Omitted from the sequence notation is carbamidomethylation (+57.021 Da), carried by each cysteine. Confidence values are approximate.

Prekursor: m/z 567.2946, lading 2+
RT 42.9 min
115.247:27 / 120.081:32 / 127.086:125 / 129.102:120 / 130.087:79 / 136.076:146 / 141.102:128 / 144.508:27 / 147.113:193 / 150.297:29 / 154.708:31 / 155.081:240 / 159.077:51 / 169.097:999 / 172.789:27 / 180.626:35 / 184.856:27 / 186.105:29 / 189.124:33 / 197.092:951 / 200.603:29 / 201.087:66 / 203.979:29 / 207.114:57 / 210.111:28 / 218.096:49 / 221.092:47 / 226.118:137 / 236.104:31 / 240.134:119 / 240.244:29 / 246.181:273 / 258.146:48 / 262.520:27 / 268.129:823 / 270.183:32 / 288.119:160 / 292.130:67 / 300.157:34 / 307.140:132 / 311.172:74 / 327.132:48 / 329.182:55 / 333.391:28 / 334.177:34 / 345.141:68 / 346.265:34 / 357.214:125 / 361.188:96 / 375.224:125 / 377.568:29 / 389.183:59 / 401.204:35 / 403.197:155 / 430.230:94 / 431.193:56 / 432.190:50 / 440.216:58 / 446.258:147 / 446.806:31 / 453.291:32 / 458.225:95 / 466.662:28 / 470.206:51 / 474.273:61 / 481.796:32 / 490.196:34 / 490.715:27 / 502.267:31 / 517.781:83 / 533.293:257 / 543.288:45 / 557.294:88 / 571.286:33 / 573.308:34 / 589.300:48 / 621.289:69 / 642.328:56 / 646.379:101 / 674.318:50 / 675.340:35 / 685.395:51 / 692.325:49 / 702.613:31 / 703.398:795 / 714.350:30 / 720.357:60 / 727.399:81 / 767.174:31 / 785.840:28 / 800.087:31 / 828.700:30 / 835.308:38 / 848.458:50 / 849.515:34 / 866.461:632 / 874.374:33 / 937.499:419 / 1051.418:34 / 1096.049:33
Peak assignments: y1+ +K (147.113), y2+ +V (246.181), y3+ +E (375.224), y4+ +A (446.258), y5+ +S (533.293), y6+ +L (646.379), y7+ +G (703.398), y8+ +Y (866.461), y9+ +A (937.499), y10++ +P (517.781), b2+ +[Acetyl]-GP (197.092), b3+ +A (268.129), b4+ +Y (431.193), y1-H2O+ (129.102), y1-NH3+ (130.087), y3-H2O+ (357.214), y5-H2O++ (258.146), y7-H2O+ (685.395), y8-H2O+ (848.458), b5-H2O+ (470.206), a2+ (169.097), a3+ (240.134), a4+ (403.197), internal-SA (159.077), internal-AE (201.087), internal-YG (221.092), internal-SAE (288.119), internal-AYG (292.130), internal-AEV (300.157), internal-GLSA (329.182), internal-YGL (334.177), internal-PAYG (389.183), internal-LSAE (401.204), internal-PAYGL (502.267), internal-PAYGLS (589.300), imm. Y (136.076)
Potential peptides:
- [Acetyl]-GPAYGLSAEVK: 99%
Molecular formula: C51H80N12O17 | Precursor error: -1.6 ppm | From protein: Calponin-1 (CNN1, P51911) | Protein's organism: Homo sapiens | Measured neutral mass: 1132.575 Da

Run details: This sample is of Homo sapiens origin. The sample: clinical group: histologically normal; time: adult; material: prostate; extract: SDS-PAGE gel protein fractionation; method: gel fractionation, LTQ Orbitrap Elite; fraction: 17. The proteins underwent trypsin digestion. The technique used to fragment the peptides was HCD.